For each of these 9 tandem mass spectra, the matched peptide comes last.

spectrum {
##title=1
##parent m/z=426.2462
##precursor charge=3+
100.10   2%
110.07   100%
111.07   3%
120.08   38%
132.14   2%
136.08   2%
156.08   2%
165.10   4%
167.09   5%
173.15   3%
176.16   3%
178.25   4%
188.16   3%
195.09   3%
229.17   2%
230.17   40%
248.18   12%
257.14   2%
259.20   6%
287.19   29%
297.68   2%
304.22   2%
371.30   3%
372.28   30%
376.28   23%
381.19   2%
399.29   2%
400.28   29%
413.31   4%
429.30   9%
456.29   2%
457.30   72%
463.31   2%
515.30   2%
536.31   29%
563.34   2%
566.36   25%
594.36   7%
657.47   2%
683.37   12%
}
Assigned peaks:
ion	m/z
y1 +K(tmt)	376.28
y2 +C(cam)	536.31
y3 +F	683.37
b1 +(tmt)-G	287.19
b2 +I	400.28
b3 +G	457.30
b4 +H	594.36
b4(2+)	297.68
a1	259.20
a2	372.28
a3	429.30
a4	566.36
internal GH-CO	167.09
internal GH	195.09
imm H	110.07
imm F	120.08
intact tag	230.17
imm H M+1	111.07
Possible peptides: {"(tmt)-GIGHFC(cam)K(tmt)": "confident"}
Modifications: a TMT 6/10/11-plex tag on the N-terminus, carbamidomethylation on C6 and a TMT 6/10/11-plex tag on K7 | Intensity explained: 88% | From protein: L-serine dehydratase/L-threonine deaminase (SDS, P20132) | Organism: Homo sapiens | Precursor neutral mass: 1275.717 Da | Residues the ladder does not order: none

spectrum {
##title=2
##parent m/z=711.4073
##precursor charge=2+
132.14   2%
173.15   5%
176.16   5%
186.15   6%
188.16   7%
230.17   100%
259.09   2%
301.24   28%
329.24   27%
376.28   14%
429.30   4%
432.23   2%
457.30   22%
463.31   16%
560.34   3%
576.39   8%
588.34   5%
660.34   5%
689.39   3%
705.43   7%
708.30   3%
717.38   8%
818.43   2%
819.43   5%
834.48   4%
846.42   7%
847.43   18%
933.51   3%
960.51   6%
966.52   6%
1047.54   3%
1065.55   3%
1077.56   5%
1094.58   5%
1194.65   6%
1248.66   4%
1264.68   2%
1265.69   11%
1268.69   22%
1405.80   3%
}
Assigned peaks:
ion	m/z
y1 +K(tmt)	376.28
y2 +S	463.31
y3 +L	576.39
y4 +E	705.43
y5 +E	834.48
b1 +(tmt)-V	329.24
b2 +Q	457.30
b3 +M	588.34
b4 +E	717.38
b5 +E	846.42
a1	301.24
a2	429.30
a3	560.34
a4	689.39
a5	818.43
intact tag	230.17
Possible peptides: {"(tmt)-VQMEELSK(tmt)": "confident"}
Modifications: a TMT 6/10/11-plex tag on the N-terminus and a TMT 6/10/11-plex tag on K8 | Intensity explained: 65% | From protein: Plectin (PLEC, Q15149) | Organism: Homo sapiens | Precursor neutral mass: 1420.800 Da | Residues the ladder does not order: none

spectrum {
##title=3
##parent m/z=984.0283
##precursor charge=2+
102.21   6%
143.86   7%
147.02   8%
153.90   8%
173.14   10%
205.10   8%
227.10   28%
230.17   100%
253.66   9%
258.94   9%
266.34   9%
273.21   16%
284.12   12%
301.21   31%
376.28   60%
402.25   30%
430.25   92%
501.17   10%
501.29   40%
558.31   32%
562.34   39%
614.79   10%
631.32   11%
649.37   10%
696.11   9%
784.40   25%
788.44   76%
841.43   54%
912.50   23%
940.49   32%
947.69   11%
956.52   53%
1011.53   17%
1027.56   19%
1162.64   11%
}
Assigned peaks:
ion	m/z
y1 +K(tmt)	376.28
y3 +GE	562.34
y5 +PE	788.44
y7 +PA	956.52
y8 +A	1027.56
b1 +(tmt)-A	301.21
b2 +E	430.25
b3 +A	501.29
b4 +G	558.31
b6 +PE	784.40
b7 +G	841.43
b8 +V	940.49
b9 +A	1011.53
a1	273.21
a2	402.25
a8	912.50
internal PE	227.10
internal GPE	284.12
intact tag	230.17
Possible peptides: {"(tmt)-AEAGPEGVAPAPEGEK(tmt)": "confident"}
Modifications: a TMT 6/10/11-plex tag on the N-terminus and a TMT 6/10/11-plex tag on K16 | Intensity explained: 84% | From protein: Hypoxia up-regulated protein 1 (HYOU1, Q9Y4L1) | Organism: Homo sapiens | Precursor neutral mass: 1966.042 Da | Residues the ladder does not order: P5-E6, P10-A11, P12-E13, G14-E15

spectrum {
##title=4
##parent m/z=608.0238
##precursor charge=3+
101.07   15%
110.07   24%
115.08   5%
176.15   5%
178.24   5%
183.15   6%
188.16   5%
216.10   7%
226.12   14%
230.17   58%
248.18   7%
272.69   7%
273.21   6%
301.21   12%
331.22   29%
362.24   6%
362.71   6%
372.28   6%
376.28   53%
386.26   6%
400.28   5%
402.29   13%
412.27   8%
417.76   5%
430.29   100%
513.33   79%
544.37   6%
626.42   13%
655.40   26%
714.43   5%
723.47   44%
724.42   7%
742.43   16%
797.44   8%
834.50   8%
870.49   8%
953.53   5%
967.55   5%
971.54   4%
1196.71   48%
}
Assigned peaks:
ion	m/z
y1 +K(tmt)	376.28
y2 +H	513.33
y3 +L	626.42
y4 +P	723.47
y4(2+)	362.24
b1 +(tmt)-T	331.22
b2 +V	430.29
b4 +PQ	655.40
b5 +S	742.43
b6 +Q	870.49
b7 +T	971.54
y5-NH3	834.50
y5-NH3(2+)	417.76
b2-H2O	412.27
b5-H2O	724.42
b7-H2O	953.53
a2	402.29
a5	714.43
internal QS	216.10
internal PQ	226.12
imm Q	101.07
imm H	110.07
intact tag	230.17
Possible peptides: {"(tmt)-TVPQSQTQPLHK(tmt)": "confident"}
Modifications: a TMT 6/10/11-plex tag on the N-terminus and a TMT 6/10/11-plex tag on K12 | Intensity explained: 79% | From protein: RNA-binding protein 33 (RBM33, Q96EV2) | Organism: Homo sapiens | Precursor neutral mass: 1821.050 Da | Residues the ladder does not order: P3-Q4

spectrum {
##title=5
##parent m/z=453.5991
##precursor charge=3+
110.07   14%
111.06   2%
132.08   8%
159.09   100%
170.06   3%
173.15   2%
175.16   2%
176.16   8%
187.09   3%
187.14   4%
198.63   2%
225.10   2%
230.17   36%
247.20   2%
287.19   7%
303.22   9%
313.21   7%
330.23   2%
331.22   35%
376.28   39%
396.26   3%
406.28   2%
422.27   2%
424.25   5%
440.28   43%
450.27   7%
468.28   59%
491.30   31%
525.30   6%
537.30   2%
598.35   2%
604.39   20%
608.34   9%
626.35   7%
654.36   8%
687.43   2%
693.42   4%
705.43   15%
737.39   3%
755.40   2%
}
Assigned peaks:
ion	m/z
y1 +K(tmt)	376.28
y2 +D	491.30
y3 +L	604.39
y4 +T	705.43
b1 +(tmt)-T	331.22
b2 +H	468.28
b3 +W	654.36
b4 +T	755.40
y4-H2O	687.43
b2-H2O	450.27
b4-H2O	737.39
a1	303.22
a2	440.28
imm H	110.07
imm W	159.09
intact tag	230.17
Possible peptides: {"(tmt)-THWTLDK(tmt)": "confident"}
Modifications: a TMT 6/10/11-plex tag on the N-terminus and a TMT 6/10/11-plex tag on K7 | Intensity explained: 81% | Precursor neutral mass: 1357.775 Da | Residues the ladder does not order: none

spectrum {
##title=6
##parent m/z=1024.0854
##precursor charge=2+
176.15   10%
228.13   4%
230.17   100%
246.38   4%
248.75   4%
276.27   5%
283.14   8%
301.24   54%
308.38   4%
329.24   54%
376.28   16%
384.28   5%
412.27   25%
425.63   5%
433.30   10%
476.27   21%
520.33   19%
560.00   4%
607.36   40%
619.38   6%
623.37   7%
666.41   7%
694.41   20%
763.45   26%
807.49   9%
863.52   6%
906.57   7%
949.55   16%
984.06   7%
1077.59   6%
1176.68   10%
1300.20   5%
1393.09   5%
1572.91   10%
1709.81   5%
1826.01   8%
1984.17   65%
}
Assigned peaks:
ion	m/z
y1 +K(tmt)	376.28
y2 +G	433.30
y3 +S	520.33
y4 +S	607.36
y6 +GV	763.45
y8 +SV	949.55
y9 +Q	1077.59
y10 +V	1176.68
b1 +(tmt)-V	329.24
b2 +M(ox)	476.27
b2-CH4SO	412.27
b4-CH4SO	623.37
b5-CH4SO	694.41
b6-CH4SO	807.49
a1	301.24
internal VQ	228.13
internal PNA	283.14
intact tag	230.17
Possible peptides: {"(tmt)-VM(ox)PNAIVQSVGVSSGK(tmt)": "confident"}
Modifications: a TMT 6/10/11-plex tag on the N-terminus, oxidation on M2 and a TMT 6/10/11-plex tag on K16 | Intensity explained: 72% | From protein: Apoptosis-inducing factor 1, mitochondrial (AIFM1, O95831) | Organism: Homo sapiens | Precursor neutral mass: 2046.156 Da | Residues the ladder does not order: P3-I6, S9-V10, G11-V12

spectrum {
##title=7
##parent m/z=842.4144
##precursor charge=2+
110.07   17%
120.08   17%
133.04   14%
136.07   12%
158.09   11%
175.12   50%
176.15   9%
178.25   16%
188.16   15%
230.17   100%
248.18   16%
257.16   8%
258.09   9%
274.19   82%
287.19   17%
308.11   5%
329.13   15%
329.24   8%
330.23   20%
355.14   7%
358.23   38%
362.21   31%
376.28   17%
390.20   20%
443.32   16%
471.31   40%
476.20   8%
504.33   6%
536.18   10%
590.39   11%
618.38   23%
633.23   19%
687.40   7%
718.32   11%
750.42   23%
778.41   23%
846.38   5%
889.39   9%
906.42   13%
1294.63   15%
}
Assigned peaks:
ion	m/z
y1 +R	175.12
y2 +V	274.19
y7	906.42
b1 +(tmt)-G	287.19
b2 +A	358.23
b3 +I	471.31
b4 +F	618.38
b5 +C(cam)	778.41
y2-NH3	257.16
y7-NH3	889.39
a2	330.23
a3	443.32
a4	590.39
a5	750.42
internal C(cam)P	258.09
internal FC(cam)	308.11
internal C(cam)PP	355.14
internal PC(cam)YD	536.18
internal PPC(cam)YD	633.23
imm F	120.08
imm C(cam)	133.04
intact tag	230.17
Possible peptides: {"(tmt)-GAIFC(cam)PPC(cam)YDVR": "confident"}
Modifications: a TMT 6/10/11-plex tag on the N-terminus, carbamidomethylation on C5 and carbamidomethylation on C8 | Intensity explained: 70% | From protein: PDZ and LIM domain protein 7 (PDLIM7, Q9NR12) | Organism: Homo sapiens | Precursor neutral mass: 1682.814 Da | Residues the ladder does not order: P6-D10

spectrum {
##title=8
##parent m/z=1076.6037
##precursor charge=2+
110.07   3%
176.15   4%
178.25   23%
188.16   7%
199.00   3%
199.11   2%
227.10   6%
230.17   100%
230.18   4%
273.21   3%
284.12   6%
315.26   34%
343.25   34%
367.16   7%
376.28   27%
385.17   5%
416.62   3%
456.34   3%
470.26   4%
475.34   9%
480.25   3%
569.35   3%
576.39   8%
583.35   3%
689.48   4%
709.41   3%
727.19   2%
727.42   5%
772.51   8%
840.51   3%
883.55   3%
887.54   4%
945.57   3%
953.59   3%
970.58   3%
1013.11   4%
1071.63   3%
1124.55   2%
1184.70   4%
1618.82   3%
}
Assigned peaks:
ion	m/z
y1 +K(tmt)	376.28
y2 +V	475.34
y3 +T	576.39
y4 +L	689.48
b1 +(tmt)-I	343.25
b3 +PE	569.35
b5 +GT	727.42
b6 +I	840.51
b7 +L	953.59
y5-CH4SO	772.51
y6-CH4SO	887.54
b5-H2O	709.41
a1	315.26
internal PEG	284.12
internal PEGT	385.17
intact tag	230.17
Possible peptides: {"(tmt)-IPEGTILTM(ox)DM(ox)LTVK(tmt)": "confident"}
Modifications: a TMT 6/10/11-plex tag on the N-terminus, oxidation on M9, oxidation on M11 and a TMT 6/10/11-plex tag on K15 | Intensity explained: 71% | From protein: N-acetylneuraminate-9-phosphate synthase (NANS, Q9NR45) | Organism: Homo sapiens | Precursor neutral mass: 2151.193 Da | Residues the ladder does not order: P2-E3, G4-T5, T8-M11

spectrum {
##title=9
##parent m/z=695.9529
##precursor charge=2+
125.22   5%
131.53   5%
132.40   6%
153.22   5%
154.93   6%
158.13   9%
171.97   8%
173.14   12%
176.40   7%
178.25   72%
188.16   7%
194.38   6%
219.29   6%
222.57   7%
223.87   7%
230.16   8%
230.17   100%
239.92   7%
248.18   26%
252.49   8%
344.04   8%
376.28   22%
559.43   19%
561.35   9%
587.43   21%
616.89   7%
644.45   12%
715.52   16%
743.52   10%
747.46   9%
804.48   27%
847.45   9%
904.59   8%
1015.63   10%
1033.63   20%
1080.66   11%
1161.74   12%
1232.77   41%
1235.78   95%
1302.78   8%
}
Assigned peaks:
ion	m/z
y1 +K(tmt)	376.28
y3 +GQ	561.35
y6 +GVS	804.48
b1 +(tmt)-K(tmt)	587.43
b2 +G	644.45
b3 +V	743.52
b6 +SGQ	1015.63
a1	559.43
a3	715.52
intact tag	230.17
Possible peptides: {"(tmt)-K(tmt)GVSGQK(tmt)": "fairly confident"}
Modifications: a TMT 6/10/11-plex tag on the N-terminus, a TMT 6/10/11-plex tag on K1 and a TMT 6/10/11-plex tag on K7 | Intensity explained: 36% | From protein: Ubiquitin-associated protein 2-like (UBAP2L, Q14157) | Organism: Homo sapiens | Precursor neutral mass: 1389.891 Da | Residues the ladder does not order: G5-Q6

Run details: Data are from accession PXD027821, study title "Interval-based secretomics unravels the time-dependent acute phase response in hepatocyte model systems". The origin of the sample is Homo sapiens. Secretomes dried, processed by SP3, digested with trypsin/LysC, TMT-labelled, pooled, high-pH reversed-phase fractionated into 8 fractions; nanoLC C18 50 cm, DDA on Q Exactive Plus or Orbitrap Fusion Lumos. Protein cleavage by trypsin.